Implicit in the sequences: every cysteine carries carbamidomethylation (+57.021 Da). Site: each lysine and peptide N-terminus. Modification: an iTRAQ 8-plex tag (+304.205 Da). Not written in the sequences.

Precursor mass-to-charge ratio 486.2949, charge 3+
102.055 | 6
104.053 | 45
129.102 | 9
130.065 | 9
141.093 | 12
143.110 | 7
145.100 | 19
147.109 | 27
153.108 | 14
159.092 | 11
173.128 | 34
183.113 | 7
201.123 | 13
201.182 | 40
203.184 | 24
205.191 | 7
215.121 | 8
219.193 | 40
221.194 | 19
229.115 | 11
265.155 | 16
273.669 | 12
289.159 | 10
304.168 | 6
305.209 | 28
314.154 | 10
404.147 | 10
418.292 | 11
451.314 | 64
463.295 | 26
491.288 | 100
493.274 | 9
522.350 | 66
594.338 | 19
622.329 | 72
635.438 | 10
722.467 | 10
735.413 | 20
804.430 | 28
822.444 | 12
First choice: WMLSLAK [0.99]
Elemental formula: C54[13C]14H113N15[15N]2O15S | Calculated mass: 1455.8733 Da | Matched intensity: 63% | Cleavages seen: 6 of 6 | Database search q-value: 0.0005 | Source protein: 2',3'-cyclic-nucleotide 3'-phosphodiesterase (CNP, A0A452DTT0) | Position in protein: 380-386 | Order not shown by the fragments: none
Annotated peaks:
* 104.053 = imm. M
* 159.092 = imm. W
* 173.128 = internal-LS-CO
* 183.113 = internal-LS-H2O
* 201.123 = internal-LS
* 305.209 = intact tag
* 451.314 = y1
* 463.295 = a1
* 491.288 = b1
* 522.350 = y2
* 594.338 = a2
* 622.329 = b2
* 635.438 = y3
* 722.467 = y4
* 735.413 = b3
* 804.430 = b4-H2O
* 822.444 = b4

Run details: Sample species: Capra hircus. Recorded for this sample: strain: Anhui white goat; material: ovary; itraq mix: prepubertal and pubertal ovaries. Proteolysis: trypsin. The instrument was Q Exactive HF.